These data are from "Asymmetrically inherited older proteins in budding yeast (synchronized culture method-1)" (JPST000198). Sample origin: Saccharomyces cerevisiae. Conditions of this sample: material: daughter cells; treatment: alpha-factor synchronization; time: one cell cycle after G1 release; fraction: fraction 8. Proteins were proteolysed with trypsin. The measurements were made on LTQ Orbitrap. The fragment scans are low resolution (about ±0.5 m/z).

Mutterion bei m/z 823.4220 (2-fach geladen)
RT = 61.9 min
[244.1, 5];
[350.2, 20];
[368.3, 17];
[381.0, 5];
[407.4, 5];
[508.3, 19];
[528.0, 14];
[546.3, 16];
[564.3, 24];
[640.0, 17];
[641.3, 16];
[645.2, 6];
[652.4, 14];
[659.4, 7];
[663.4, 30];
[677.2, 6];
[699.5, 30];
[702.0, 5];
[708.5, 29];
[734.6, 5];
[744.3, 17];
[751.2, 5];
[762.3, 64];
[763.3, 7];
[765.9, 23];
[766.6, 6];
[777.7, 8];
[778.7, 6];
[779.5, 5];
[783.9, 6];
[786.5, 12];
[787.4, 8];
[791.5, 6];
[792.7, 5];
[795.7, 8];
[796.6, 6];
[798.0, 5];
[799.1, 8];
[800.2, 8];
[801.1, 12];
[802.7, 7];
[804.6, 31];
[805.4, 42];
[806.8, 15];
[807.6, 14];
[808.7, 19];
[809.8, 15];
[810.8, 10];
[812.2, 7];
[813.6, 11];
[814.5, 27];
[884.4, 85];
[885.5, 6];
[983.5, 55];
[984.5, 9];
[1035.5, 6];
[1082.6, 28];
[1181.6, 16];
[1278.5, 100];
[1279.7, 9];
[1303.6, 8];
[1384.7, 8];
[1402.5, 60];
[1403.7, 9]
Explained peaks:
  244.1 y2 +PK
  884.4 y8
  983.5 y9 +V
  1082.6 y10 +V
  1181.6 y11 +V
  1278.5 y12 +P
  640.0 y12²⁺
  708.5 y13²⁺ +H
  765.9 y14²⁺ +D
  368.3 b3 +DDH
  564.3 b5 +PV
  663.4 b6 +V
  762.3 b7 +V
  1303.6 b12
  652.4 b12²⁺
  1402.5 b13 +V
  702.0 b13²⁺
  350.2 b3-H2O
  546.3 b5-H2O
  645.2 b6-H2O
  744.3 b7-H2O
  1384.7 b13-H2O
  814.5 p-H2O²⁺
  763.3 b7 isotope
  885.5 y8 isotope
  984.5 y9 isotope
  1279.7 y12 isotope
  1403.7 b13 isotope
Matches: {"DDHPVVVPNC(cam)VAVPK": "firm, 99%"}
Share of listed intensity explained: 64% | Taxon: Saccharomyces cerevisiae